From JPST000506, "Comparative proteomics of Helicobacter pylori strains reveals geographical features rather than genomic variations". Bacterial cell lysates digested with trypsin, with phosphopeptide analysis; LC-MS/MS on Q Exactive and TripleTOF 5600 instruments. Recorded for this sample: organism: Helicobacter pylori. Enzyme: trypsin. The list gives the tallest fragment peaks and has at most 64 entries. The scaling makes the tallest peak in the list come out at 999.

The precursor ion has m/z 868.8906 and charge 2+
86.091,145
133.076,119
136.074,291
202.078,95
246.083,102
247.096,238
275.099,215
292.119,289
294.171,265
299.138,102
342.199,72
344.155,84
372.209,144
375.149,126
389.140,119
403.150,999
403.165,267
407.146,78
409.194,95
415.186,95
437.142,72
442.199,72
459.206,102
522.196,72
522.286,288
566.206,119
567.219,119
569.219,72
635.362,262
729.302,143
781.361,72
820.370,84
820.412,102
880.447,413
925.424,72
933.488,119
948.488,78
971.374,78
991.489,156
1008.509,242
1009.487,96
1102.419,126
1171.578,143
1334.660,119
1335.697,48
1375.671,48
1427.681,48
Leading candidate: [Gln->pyro-Glu]-QYQYYQNMLLDFK
ID confidence: 0.99
Modified residues: cyclisation to pyroglutamate on the N-terminus
Chemical formula: C82H113N17O23S
Calculated monoisotopic mass: 1735.7916 Da
Precursor mass error: -14.4 ppm
Explained intensity: 39%
Backbone bonds with an ion: 8 of 12
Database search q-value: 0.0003
Annotated peaks: Y immonium = 136.074, b2 = 275.099, int LLD = 342.199, b3 = 403.165, y4 = 522.286, y5 = 635.362, b5 = 729.302, y7 = 880.447, b7 = 971.374, y8-NH3 = 991.489, y8 = 1008.509, b8 = 1102.419, y9 = 1171.578, y10 = 1334.660